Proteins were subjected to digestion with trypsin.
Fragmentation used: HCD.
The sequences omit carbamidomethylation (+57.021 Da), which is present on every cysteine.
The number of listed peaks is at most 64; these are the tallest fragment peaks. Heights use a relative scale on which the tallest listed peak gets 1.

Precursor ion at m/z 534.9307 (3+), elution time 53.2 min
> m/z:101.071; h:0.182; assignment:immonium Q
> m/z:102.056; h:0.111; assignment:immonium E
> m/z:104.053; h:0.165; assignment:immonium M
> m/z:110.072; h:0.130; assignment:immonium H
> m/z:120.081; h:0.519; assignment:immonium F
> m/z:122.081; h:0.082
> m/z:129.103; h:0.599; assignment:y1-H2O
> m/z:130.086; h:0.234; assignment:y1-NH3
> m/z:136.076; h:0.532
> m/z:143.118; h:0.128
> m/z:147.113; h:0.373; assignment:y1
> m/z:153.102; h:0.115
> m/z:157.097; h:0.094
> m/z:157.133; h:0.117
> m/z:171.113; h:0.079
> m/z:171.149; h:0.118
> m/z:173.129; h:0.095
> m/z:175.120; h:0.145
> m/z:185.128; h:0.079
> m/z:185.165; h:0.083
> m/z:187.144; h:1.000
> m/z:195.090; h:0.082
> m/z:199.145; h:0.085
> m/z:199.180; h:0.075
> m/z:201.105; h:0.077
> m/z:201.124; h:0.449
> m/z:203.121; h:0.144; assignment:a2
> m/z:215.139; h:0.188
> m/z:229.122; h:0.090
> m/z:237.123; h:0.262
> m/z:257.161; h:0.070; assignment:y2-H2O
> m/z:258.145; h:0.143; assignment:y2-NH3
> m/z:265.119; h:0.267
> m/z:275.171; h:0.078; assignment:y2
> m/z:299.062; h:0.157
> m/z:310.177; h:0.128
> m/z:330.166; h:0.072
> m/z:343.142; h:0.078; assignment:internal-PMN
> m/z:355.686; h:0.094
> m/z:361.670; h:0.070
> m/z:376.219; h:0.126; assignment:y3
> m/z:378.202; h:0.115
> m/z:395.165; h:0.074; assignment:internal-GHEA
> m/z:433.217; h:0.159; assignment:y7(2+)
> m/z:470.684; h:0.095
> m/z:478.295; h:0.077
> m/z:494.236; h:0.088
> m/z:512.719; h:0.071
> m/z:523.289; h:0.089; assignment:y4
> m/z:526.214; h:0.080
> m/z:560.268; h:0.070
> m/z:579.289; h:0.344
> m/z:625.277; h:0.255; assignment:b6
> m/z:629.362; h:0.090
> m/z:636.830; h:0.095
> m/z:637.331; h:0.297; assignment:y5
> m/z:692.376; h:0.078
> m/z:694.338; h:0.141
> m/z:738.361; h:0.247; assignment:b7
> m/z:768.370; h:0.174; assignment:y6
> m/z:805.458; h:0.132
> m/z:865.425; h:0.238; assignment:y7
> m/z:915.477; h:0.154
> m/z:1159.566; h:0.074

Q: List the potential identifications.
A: MVGHEALPMNFTQK (99%)

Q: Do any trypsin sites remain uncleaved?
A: None present.

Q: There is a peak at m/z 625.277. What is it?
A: m/z 625.277 = b6; the first 6 residues (MVGHEA), charge 1+.

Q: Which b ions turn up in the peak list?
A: b6 and b7.